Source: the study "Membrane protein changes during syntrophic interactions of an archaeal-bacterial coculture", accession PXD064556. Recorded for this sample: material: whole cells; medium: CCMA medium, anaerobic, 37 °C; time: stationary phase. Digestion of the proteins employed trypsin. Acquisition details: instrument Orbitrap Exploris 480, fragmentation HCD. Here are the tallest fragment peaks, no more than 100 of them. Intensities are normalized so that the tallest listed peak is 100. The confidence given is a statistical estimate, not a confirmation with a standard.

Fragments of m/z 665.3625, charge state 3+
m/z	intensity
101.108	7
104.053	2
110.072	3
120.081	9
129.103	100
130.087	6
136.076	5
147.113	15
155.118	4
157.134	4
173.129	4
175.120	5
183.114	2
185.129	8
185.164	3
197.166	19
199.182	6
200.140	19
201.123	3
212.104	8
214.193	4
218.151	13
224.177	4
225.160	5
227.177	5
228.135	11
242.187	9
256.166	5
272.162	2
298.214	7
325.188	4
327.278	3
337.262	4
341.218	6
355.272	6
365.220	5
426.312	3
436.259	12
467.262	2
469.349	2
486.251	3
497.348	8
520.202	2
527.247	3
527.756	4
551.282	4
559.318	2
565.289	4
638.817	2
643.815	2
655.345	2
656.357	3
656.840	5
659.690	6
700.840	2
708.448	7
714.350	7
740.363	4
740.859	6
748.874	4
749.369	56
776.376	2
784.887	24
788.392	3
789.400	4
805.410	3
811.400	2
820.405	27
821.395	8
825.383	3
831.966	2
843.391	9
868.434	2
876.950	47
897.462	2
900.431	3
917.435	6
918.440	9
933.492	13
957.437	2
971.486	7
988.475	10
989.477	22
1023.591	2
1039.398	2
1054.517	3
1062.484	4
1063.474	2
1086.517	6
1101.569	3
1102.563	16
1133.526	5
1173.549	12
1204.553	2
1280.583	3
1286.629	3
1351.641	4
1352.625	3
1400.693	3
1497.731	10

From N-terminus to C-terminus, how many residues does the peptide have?
Its length is 18 residues.

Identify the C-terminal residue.
K, lysine.

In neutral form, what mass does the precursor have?
1993.066 Da, i.e. (m/z − 1.00728) × 3.

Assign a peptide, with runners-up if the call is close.
KIIAAPNLSDKEYDAFAK
Estimated confidence: 99%
Other contenders: none close

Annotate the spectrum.
147.113 -> y1; 218.151 -> y2; 365.220 -> y3; 183.114 -> y3²⁺; 436.259 -> y4; 551.282 -> y5; 714.350 -> y6; 843.391 -> y7; 971.486 -> y8; 486.251 -> y8²⁺; 1086.517 -> y9; 1173.549 -> y10; 1286.629 -> y11; 643.815 -> y11²⁺; 700.840 -> y12²⁺; 1497.731 -> y13; 749.369 -> y13²⁺; 784.887 -> y14²⁺; 820.405 -> y15²⁺; 876.950 -> y16²⁺; 933.492 -> y17²⁺; 242.187 -> b2; 355.272 -> b3; 426.312 -> b4; 497.348 -> b5; 708.448 -> b7; 1023.591 -> b10; 129.103 -> y1-H2O; 130.087 -> y1-NH3; 200.140 -> y2-H2O; 201.123 -> y2-NH3; 825.383 -> y7-H2O; 740.363 -> y13-H2O²⁺; 740.859 -> y13-NH3²⁺; 776.376 -> y14-NH3²⁺; 811.400 -> y15-H2O²⁺; 868.434 -> y16-NH3²⁺; 224.177 -> b2-H2O; 225.160 -> b2-NH3; 337.262 -> b3-H2O; 101.108 -> a1; 214.193 -> a2; 327.278 -> a3; 469.349 -> a5; 659.690 -> p-NH3³⁺; 157.134 -> IA-CO internal; 185.129 -> IA internal; 199.182 -> II-CO internal; 212.104 -> PN internal; 227.177 -> II internal; 256.166 -> IAA internal; 298.214 -> IIA internal; 325.188 -> PNL internal; 527.247 -> PNLSD internal; 120.081 -> imm F; 136.076 -> imm Y
Further peaks fit a co-eluting peptide: NLLAENDLAAER/2 at m/z 664.85, with 175.120 -> y1; 228.135 -> b2; 341.218 -> b3; 655.345 -> b6; 788.392 -> y7; 917.435 -> y8; 988.475 -> y9